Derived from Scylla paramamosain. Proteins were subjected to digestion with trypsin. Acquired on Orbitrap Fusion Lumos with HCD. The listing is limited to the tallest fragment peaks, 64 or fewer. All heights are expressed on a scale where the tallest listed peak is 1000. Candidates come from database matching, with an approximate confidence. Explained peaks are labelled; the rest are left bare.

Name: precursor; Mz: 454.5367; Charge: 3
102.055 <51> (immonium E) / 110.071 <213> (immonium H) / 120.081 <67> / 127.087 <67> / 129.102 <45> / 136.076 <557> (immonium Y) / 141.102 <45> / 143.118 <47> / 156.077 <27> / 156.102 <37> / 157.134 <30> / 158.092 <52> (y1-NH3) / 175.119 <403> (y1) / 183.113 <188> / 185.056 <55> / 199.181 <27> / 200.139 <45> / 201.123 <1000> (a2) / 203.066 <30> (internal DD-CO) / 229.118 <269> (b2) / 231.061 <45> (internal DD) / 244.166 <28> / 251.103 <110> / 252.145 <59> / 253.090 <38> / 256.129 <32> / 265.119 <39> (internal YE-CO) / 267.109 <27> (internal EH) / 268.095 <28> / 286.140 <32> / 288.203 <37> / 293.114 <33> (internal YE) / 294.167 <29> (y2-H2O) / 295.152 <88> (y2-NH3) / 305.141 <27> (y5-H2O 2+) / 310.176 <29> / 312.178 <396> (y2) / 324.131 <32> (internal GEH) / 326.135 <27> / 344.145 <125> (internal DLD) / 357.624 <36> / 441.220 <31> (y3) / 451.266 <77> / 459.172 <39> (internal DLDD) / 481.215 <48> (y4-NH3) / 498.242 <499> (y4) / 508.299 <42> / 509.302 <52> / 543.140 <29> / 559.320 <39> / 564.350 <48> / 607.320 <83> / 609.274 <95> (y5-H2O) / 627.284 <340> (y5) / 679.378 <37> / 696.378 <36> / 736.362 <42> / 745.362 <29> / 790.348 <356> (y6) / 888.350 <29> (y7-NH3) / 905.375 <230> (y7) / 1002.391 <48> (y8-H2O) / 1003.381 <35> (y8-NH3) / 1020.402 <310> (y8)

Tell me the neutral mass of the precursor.
Neutral mass = 3 × (m/z − 1.00728) = 1360.588 Da.

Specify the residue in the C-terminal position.
The residue is arginine (R).

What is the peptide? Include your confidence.
IDLDDYEGEHR (prob. 99%)